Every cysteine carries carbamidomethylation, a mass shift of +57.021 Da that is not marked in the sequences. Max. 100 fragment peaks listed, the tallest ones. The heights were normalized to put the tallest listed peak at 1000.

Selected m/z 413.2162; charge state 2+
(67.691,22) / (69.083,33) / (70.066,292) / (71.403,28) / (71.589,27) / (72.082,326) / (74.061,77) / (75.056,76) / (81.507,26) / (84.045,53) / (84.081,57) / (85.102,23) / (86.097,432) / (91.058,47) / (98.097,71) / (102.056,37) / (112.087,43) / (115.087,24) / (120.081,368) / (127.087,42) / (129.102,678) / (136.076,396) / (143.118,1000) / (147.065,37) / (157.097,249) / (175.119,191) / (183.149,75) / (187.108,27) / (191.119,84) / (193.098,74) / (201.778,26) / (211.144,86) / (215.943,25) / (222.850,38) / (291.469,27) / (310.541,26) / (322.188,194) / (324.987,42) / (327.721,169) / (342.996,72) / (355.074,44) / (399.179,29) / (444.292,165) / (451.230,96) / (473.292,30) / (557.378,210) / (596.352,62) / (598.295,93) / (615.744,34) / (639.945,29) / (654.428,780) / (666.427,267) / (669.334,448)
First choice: GVAFEFR
Chance of being right: 0.98
Chemical formula: C39H56N10O10
Calculated mass: 824.4181 Da
Precursor mass error: -0.3 ppm
Order not shown by the fragments: G1-V2
Peak identities: 175.119 y1; 322.188 y2; 451.230 y3; 598.295 y4; 669.334 y5; 157.097 b2; 129.102 a2; 72.082 Imm-V; 84.045 Imm-E-H2O; 102.056 Imm-E; 112.087 Imm-R-NH3; 120.081 Imm-F

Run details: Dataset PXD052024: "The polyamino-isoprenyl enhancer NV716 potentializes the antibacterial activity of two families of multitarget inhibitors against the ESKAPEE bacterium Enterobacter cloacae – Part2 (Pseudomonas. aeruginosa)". The specimen is from Pseudomonas aeruginosa BWHPSA046. The enzyme used for digestion was trypsin. The instrument was Q Exactive Plus. Charge deconvolution was applied to those fragments whose charge was readable.